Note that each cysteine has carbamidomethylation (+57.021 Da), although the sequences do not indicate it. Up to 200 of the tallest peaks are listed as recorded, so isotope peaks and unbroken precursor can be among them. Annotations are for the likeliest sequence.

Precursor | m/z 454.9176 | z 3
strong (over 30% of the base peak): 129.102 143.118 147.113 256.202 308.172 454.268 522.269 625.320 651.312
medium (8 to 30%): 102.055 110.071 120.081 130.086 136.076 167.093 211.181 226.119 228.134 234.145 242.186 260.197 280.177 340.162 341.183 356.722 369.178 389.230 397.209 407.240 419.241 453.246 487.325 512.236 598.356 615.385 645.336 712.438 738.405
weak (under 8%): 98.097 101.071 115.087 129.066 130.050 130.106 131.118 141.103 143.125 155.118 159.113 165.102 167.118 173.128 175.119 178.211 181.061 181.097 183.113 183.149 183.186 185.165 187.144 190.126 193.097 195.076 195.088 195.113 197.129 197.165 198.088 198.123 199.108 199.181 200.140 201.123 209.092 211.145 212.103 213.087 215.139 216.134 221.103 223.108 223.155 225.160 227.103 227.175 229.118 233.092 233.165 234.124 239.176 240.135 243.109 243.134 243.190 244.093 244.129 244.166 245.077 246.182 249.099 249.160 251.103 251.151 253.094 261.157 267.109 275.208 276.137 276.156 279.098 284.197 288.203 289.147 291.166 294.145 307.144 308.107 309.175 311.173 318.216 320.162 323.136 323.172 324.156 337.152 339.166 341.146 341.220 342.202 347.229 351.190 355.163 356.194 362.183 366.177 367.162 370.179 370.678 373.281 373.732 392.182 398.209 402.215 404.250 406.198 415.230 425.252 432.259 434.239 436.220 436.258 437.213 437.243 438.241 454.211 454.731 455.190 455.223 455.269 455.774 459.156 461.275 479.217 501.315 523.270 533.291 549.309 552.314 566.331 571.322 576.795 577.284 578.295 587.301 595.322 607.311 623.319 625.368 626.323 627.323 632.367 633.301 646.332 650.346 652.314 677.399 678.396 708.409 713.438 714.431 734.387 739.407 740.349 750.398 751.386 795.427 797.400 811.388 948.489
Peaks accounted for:
y1-H2O: 129.102
y1: 147.113
y2-H2O: 242.186
immonium F: 120.081
y1-NH3: 130.086
b2-H2O: 226.119
y2: 260.197
y4: 487.325
y5-NH3: 598.356
y5: 615.385
y3: 373.281
y1-H2O iso1: 130.106
b2-NH3: 227.103
immonium Q: 101.071
b2: 244.129
y2-H2O iso1: 243.190
a2: 216.134
y4++: 244.166
y3++: 187.144
Possible identities: {"KN[Deamidated]KNFDQNLLK": "probable, 85%", "KNKN[Deamidated]FDQNLLK": "unlikely, 15%"}
Localization is not certain.
Precursor error: +0.5 ppm | Intensity explained: 20% | Measured neutral mass: 1361.731 Da | Stretches of unproven order: K1-N2, K3-D6

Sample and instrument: The sample was taken from Borreliella burgdorferi. Sample details: run type: fraction series; strain: B31-5A4; extract: total proteome, high pH reversed-phase fractionation; fraction: fraction 14.